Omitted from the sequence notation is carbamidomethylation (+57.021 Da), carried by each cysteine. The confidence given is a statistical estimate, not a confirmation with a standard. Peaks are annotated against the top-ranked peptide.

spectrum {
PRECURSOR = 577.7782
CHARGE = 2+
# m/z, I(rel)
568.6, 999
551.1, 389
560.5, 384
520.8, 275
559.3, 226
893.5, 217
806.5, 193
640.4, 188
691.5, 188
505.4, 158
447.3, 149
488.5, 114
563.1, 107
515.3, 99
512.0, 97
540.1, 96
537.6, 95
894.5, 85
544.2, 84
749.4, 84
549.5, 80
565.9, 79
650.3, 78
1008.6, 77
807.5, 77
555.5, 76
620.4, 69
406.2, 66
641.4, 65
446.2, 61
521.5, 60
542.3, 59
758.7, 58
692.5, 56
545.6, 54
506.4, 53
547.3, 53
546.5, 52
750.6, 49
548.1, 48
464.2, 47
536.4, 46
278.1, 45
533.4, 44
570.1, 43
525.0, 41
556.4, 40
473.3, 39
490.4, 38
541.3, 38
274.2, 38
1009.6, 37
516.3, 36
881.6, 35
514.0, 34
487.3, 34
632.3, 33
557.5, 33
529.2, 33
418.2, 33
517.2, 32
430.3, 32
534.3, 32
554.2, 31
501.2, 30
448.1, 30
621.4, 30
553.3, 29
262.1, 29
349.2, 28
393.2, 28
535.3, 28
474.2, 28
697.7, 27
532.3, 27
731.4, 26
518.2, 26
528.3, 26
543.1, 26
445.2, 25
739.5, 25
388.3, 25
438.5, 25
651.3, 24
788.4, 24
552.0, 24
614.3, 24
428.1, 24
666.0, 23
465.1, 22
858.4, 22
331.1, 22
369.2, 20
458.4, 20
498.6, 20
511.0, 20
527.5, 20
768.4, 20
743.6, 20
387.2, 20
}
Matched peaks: 406.2 -> y3 +KMK, 505.4 -> y4 +V, 620.4 -> y5 +D, 691.5 -> y6 +A, 806.5 -> y7 +D, 893.5 -> y8 +S, 520.8 -> y9++ +F, 549.5 -> y10++ +G, 262.1 -> b3 +GGF, 349.2 -> b4 +S, 650.3 -> b7 +DAD, 749.4 -> b8 +V, 1008.6 -> b10 +KM, 388.3 -> y3-H2O, 512.0 -> y9-H2O++, 632.3 -> b7-H2O, 731.4 -> b8-H2O, 447.3 -> y8++ or b5-NH3, 568.6 -> precursor-H2O++, 506.4 -> y4 isotope, 621.4 -> y5 isotope, 651.3 -> b7 isotope, 692.5 -> y6 isotope, 807.5 -> y7 isotope, 894.5 -> y8 isotope, 1009.6 -> b10 isotope
Ranking:
  GGFSDADVKMK [high]
Formula: C49H79N13O17S; Mass error: -1.7 ppm; Protein match: Thyroid hormone receptor-associated protein 3 (Thrap3, Q569Z6); Taxon: Mus musculus

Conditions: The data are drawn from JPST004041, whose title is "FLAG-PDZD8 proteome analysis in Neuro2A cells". The sample was sourced from Mus musculus. Conditions of this sample: strain: Neuro2A; material: cells; extract: anti-FLAG immunoprecipitate, SDS-PAGE. Proteolysis: trypsin. What were the spectra measured on? LTQ Orbitrap. Low-resolution MS/MS; allow 0.5 m/z on fragment masses.